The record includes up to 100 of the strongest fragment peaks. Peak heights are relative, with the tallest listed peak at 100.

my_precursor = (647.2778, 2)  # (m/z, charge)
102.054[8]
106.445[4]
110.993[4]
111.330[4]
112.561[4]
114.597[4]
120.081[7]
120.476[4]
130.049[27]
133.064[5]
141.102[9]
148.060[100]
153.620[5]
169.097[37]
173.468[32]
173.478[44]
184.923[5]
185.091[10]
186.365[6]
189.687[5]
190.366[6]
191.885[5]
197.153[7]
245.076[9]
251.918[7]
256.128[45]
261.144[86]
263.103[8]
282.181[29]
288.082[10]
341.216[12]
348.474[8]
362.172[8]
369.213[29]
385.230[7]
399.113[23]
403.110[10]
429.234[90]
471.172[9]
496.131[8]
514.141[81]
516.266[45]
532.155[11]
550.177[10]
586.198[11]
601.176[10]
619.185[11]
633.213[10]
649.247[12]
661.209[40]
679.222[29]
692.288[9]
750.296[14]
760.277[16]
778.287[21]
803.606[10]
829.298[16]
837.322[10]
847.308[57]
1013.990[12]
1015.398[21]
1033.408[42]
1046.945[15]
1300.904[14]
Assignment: EDGDDFVSPALE
Conf.: secure
Chemical formula: C55H80N12O24 | Bond coverage: 7 of 11 | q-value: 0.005 | Source protein: Nidogen-1 (NID1, P14543) | Position in protein: 47-58 | Observed mass: 1292.541 Da | Order not shown by the fragments: E1-D2, G3-D5, P9-A10
Peak annotations:
102.054	a(1)
120.081	imm. F
130.049	y(1)-H2O
141.102	internal PA-CO
148.060	y(1)
169.097	internal PA
185.091	internal SP
245.076	b(2)
256.128	internal SPA
261.144	y(2)
263.103	internal DF
282.181	internal PAL
288.082	internal DGD
362.172	internal DFV
369.213	internal SPAL
399.113	b(4)-H2O
403.110	internal DGDD
429.234	y(4)
514.141	b(5)-H2O
516.266	y(5)
532.155	b(5)
661.209	b(6)-H2O
679.222	b(6)
750.296	a(7)
760.277	b(7)-H2O
778.287	b(7)
847.308	b(8)-H2O
1015.398	b(10)-H2O
1033.408	b(10)

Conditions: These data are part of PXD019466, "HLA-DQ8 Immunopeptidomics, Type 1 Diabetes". The sample analysed here came from Homo sapiens. Peptides presented by HLA-DQ8 were immunopurified from one EBV-transformed B lymphoblastoid cell line to identify linear, spliced and modified peptides. The design is a single sample split into HPLC fractions, with no comparison between conditions. Sample details: material: B lymphoblastoid cells (EBV-transformed), HLA-DQ8 immunopurified peptides; extract: anti-HLA-DQ immunoaffinity, acid elution. No digest: the peptides were measured without adding a protease. Instrument = Orbitrap Fusion.